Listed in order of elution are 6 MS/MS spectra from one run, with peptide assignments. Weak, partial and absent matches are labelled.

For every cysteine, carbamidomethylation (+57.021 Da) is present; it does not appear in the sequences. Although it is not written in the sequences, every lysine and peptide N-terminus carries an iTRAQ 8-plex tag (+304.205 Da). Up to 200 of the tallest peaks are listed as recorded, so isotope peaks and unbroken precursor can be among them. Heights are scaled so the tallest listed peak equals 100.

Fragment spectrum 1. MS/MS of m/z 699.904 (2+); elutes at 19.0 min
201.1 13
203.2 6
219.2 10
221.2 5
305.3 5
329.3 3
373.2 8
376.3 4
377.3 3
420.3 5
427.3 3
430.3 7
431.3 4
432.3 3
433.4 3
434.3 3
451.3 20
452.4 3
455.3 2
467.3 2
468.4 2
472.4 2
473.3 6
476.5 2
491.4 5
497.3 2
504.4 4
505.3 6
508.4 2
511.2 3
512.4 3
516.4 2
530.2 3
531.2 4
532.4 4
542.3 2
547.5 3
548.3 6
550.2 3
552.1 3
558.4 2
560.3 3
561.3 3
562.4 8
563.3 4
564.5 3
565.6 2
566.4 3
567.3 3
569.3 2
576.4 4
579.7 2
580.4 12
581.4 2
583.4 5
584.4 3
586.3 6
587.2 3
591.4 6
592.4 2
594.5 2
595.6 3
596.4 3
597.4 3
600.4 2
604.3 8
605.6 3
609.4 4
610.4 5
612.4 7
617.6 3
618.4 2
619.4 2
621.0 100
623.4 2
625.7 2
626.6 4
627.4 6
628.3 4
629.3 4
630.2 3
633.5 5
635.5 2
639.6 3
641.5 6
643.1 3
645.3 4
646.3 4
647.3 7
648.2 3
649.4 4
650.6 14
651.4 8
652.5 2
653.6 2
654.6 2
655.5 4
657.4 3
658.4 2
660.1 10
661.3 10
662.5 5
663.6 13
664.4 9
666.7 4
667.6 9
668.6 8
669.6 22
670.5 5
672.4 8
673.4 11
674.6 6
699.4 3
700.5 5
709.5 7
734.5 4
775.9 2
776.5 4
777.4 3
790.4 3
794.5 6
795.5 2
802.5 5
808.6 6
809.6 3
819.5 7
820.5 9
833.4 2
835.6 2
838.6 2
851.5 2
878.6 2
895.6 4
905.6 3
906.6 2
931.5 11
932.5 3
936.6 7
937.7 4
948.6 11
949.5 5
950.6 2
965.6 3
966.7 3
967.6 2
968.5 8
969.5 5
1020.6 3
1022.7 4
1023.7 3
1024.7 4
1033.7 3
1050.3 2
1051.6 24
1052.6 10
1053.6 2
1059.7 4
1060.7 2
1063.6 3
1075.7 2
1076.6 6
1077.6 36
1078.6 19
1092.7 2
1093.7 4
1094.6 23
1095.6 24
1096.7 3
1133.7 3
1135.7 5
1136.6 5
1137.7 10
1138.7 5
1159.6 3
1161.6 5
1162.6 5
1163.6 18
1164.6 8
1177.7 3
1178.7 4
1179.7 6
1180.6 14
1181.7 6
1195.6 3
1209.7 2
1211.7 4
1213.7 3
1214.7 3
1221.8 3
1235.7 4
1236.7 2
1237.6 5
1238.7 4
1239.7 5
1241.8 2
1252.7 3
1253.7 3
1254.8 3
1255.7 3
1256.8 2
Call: ATRGEEK
Probability correct: 40%
Other contenders: ASPTASEK [10%]
The evidence is split between these peptides.
Fragment matches (first sequence): y1 (451.3), y2 (580.4), b6-17 (931.5), b4-17 (673.4), b6 (948.6), b5 (819.5), y3 (709.5), b4-17 isotope (674.6), b6 isotope (949.5), b3 (633.5), b1 (376.3), b6-17 isotope (932.5), y1 isotope (452.4), y2 isotope (581.4)

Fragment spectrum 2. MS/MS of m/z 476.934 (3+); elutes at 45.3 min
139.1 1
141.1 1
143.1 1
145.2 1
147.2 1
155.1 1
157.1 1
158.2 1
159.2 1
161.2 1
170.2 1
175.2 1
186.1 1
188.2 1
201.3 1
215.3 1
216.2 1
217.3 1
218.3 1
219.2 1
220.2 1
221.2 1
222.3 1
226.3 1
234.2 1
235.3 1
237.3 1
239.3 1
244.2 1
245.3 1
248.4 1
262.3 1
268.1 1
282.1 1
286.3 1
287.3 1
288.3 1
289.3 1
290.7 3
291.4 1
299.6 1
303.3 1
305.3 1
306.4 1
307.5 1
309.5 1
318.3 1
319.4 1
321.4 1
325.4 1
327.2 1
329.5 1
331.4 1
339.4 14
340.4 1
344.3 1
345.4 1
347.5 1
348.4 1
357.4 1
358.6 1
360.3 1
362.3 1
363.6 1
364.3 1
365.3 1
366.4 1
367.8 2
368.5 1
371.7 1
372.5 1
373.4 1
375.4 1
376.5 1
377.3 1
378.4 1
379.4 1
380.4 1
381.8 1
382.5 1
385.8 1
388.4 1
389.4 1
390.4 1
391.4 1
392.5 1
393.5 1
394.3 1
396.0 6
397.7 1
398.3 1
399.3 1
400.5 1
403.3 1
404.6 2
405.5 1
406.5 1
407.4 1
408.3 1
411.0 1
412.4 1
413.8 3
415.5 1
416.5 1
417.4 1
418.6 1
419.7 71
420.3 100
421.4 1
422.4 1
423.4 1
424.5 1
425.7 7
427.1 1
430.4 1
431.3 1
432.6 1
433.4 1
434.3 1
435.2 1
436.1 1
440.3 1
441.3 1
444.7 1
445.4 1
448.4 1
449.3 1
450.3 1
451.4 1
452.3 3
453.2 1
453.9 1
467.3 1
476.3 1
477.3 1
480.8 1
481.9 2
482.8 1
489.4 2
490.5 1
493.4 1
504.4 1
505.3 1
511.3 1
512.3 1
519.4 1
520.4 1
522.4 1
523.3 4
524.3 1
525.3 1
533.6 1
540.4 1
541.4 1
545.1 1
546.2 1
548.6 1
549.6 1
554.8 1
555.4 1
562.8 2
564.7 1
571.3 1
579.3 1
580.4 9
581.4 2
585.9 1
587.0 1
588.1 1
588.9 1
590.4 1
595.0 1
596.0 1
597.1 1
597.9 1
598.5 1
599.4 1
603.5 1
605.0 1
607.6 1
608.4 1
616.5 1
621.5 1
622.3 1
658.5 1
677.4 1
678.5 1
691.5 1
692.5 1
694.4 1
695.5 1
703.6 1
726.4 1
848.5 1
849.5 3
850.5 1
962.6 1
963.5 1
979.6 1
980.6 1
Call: no peptide assigned

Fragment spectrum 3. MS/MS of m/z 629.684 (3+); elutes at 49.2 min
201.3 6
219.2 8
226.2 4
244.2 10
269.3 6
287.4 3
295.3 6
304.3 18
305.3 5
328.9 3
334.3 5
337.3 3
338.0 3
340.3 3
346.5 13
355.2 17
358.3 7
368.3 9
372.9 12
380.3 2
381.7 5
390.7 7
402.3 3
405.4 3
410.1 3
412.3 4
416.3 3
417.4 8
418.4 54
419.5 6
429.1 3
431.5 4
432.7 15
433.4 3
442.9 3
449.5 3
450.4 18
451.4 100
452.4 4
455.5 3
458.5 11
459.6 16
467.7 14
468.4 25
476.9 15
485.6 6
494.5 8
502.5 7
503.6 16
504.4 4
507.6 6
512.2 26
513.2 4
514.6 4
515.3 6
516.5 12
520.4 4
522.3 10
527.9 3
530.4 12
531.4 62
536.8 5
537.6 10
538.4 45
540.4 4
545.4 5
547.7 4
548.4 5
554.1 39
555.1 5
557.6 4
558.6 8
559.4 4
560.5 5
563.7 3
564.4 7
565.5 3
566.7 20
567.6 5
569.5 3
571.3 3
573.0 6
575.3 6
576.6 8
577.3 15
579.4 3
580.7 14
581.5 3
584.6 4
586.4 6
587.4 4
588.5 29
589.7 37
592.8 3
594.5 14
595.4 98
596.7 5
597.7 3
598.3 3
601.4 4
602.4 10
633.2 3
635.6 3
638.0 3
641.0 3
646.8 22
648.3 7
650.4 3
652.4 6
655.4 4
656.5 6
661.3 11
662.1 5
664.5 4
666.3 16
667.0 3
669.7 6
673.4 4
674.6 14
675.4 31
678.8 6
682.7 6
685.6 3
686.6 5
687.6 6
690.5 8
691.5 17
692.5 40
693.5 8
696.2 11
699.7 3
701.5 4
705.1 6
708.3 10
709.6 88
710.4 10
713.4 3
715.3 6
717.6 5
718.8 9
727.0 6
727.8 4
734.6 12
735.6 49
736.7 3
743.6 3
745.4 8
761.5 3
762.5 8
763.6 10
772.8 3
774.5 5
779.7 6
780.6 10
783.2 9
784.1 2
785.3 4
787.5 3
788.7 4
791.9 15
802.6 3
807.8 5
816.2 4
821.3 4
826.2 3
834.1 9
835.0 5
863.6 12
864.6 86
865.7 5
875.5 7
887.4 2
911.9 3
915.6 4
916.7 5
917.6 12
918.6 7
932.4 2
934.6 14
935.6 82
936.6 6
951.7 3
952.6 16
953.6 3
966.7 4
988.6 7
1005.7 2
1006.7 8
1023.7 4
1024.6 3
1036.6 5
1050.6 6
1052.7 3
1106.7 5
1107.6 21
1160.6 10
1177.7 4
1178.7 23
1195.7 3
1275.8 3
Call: unassigned

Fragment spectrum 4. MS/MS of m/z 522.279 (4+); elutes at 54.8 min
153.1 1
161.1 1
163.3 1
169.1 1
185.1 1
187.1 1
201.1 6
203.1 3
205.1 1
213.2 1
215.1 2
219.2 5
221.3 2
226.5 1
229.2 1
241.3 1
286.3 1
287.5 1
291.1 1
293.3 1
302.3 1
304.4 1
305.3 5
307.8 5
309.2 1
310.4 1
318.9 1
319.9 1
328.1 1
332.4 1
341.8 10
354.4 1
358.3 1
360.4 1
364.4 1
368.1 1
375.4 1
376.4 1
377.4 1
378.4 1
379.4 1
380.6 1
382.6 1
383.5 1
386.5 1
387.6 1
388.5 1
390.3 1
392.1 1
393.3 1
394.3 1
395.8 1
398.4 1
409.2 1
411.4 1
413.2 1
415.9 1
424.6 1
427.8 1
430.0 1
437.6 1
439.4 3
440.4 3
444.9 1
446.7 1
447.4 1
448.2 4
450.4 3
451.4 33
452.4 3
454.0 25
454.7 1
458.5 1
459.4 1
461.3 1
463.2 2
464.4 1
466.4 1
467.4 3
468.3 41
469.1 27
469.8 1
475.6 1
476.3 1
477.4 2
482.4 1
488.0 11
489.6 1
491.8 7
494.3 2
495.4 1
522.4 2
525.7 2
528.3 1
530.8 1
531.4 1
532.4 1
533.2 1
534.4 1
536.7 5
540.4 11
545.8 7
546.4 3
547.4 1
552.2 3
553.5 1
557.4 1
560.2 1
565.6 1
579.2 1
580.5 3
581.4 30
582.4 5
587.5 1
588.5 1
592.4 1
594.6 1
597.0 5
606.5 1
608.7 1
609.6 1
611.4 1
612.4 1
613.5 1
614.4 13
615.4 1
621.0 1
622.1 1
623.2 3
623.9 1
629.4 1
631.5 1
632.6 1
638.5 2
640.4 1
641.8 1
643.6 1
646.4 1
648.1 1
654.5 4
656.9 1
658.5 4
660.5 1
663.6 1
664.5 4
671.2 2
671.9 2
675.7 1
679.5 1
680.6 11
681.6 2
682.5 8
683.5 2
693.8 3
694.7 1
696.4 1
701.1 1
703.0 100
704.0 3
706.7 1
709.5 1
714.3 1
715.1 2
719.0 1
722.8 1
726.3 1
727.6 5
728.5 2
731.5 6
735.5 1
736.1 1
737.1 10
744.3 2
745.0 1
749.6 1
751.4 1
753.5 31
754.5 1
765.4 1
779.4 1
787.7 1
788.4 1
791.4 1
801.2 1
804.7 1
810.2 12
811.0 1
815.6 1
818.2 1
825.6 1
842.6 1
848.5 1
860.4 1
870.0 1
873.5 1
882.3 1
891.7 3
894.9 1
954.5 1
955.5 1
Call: YLCLCYPPTYK
Probability correct: 45%
Other contenders: none in contention
Fragment matches: b1 (468.3), y1 (451.4), y9^2 (753.5), b2 (581.4), y2 (614.4), y10^2 (810.2), b9^2 (737.1), b2 isotope (582.4), y2^2 (307.8), y1 isotope (452.4), y2 isotope (615.4)

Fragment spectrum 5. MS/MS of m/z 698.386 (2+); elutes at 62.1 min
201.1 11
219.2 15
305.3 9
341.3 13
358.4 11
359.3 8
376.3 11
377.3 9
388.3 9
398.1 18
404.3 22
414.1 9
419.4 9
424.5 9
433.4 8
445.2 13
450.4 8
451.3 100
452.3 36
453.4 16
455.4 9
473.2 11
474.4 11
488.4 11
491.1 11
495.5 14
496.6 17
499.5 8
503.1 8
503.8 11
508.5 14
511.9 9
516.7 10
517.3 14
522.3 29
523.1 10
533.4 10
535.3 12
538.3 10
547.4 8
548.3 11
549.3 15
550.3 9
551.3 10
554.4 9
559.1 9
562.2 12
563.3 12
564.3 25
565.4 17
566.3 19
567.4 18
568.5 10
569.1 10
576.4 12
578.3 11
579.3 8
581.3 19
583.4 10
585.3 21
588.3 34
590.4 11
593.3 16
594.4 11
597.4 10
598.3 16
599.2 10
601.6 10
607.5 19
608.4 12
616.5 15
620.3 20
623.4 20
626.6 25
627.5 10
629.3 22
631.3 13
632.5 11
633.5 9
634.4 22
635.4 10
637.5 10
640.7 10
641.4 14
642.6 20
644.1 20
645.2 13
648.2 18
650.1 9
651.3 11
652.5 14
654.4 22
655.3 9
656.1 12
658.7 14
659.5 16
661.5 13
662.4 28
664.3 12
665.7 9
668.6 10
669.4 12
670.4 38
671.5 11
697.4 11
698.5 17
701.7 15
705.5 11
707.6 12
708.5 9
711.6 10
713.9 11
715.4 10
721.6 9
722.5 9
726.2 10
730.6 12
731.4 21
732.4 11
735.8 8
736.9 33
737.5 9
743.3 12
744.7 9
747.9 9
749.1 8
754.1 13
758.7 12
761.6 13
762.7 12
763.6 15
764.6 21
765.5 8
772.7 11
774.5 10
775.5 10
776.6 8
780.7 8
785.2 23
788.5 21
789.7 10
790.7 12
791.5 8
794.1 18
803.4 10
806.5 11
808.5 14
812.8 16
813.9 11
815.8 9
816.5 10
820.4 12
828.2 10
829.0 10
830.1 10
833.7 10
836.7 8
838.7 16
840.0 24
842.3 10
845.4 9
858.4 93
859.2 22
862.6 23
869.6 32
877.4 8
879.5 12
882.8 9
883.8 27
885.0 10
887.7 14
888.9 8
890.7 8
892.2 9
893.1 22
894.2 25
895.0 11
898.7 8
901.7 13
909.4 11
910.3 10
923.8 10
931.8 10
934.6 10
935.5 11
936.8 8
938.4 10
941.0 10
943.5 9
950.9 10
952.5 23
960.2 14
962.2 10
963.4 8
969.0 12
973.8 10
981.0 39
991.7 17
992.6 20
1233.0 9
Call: none found

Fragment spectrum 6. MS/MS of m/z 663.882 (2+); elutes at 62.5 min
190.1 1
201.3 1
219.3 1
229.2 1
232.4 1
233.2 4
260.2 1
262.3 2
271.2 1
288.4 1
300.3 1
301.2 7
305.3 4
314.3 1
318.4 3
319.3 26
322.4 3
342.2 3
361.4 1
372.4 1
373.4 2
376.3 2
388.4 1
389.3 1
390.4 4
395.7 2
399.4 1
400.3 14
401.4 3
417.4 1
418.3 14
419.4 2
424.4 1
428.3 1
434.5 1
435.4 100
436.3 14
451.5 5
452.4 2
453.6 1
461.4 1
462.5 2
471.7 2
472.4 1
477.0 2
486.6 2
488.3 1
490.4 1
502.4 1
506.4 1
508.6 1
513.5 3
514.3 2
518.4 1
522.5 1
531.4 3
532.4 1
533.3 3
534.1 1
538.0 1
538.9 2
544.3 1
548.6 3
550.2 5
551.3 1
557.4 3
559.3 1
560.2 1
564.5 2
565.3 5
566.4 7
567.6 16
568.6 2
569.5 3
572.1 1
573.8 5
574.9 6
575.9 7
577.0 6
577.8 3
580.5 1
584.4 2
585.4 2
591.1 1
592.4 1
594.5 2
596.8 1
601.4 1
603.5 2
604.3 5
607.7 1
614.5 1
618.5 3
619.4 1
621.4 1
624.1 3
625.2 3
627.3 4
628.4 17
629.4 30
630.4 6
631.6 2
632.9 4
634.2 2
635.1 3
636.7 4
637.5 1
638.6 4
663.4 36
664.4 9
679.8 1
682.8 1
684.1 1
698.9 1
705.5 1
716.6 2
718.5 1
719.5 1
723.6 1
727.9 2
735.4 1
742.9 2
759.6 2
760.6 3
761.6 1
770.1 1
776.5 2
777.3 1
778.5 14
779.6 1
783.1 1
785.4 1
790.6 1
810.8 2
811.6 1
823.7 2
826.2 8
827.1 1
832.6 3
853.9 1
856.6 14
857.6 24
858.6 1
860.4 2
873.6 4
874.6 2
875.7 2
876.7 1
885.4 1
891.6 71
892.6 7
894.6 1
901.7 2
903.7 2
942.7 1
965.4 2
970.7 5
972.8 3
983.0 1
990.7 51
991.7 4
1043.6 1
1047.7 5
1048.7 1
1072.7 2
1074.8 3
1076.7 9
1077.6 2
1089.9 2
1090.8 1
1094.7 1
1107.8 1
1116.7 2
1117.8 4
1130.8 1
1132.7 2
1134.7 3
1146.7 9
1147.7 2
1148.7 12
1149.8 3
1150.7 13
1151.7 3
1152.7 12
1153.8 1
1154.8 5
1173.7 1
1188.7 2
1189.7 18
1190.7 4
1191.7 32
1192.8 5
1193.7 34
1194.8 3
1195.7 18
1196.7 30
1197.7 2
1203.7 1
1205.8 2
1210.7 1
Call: no reliable match

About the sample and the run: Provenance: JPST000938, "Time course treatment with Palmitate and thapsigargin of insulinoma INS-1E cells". Taxonomy: Rattus rattus. Sample conditions: material: INS-1E insulinoma cells; strain: INS-1E. Protein cleavage by trypsin. MS2 spectra: CID, acquired on LTQ Orbitrap Velos. The fragment scans are low resolution (about ±0.5 m/z).